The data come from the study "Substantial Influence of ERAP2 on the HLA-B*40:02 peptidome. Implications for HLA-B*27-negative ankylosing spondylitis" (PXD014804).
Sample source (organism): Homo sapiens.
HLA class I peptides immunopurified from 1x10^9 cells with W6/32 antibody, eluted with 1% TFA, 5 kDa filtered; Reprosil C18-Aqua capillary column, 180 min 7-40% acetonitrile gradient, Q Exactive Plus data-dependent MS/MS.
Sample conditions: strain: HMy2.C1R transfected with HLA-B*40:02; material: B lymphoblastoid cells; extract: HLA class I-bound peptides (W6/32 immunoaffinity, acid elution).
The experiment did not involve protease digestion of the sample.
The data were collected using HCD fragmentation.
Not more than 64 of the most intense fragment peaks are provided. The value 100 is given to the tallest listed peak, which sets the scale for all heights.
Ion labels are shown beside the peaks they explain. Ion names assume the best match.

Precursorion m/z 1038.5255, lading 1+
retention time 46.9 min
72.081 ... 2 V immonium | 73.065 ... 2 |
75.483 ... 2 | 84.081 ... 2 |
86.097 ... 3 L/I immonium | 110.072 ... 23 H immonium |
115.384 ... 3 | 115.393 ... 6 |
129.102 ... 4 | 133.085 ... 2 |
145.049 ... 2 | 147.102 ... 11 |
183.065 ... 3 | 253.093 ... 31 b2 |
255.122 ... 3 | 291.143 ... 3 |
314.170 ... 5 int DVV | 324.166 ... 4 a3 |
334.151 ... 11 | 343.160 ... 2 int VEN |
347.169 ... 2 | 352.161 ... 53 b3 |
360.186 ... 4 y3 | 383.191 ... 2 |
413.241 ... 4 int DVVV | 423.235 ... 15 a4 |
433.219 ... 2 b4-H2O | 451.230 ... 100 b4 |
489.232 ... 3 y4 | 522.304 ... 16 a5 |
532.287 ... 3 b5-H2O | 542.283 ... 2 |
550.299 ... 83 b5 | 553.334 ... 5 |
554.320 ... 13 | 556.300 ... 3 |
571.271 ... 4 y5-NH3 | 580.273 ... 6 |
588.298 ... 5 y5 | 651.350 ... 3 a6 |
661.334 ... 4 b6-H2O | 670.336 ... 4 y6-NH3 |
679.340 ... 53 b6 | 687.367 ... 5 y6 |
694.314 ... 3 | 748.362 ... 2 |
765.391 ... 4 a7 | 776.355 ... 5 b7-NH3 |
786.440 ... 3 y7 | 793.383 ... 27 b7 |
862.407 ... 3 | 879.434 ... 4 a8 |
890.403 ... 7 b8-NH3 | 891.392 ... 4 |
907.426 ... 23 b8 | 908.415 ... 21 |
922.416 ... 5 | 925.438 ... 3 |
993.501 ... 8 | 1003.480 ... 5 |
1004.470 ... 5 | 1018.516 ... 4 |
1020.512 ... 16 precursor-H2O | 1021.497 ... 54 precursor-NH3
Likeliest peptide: HDVVVENNL, 99%
Mods: none | Mass error: +3.9 ppm | Intensity explained: 79% | Protein: Replication factor C subunit 4 (RFC4, P35249) | Location: 311-319 | Precursor neutral mass: 1037.518 Da | Order taken from the database: H1-D2